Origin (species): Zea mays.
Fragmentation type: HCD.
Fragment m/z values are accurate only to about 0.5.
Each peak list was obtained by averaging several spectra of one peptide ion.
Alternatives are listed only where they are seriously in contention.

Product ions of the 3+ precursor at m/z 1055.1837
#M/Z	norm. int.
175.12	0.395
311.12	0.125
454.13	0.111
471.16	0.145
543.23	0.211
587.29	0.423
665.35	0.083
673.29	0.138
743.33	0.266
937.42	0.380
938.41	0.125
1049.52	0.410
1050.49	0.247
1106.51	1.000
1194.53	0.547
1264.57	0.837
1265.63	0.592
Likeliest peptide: WDQLSLSAAM(ox)GPAAEELLASGLEGYVNQAR
Confidence in the match: tentative, 60%
Ions assigned:
- 175.12: y1
- 587.29: y5
- 1049.52: y9
- 1106.51: y10
- 1264.57: y12
- 543.23: b4
- 743.33: b6
- 673.29: b13(2+)
- 471.16: y4-17
- 937.42: y18-18(2+) or y18-17(2+)
- 1050.49: y9 isotope
- 1265.63: y12 isotope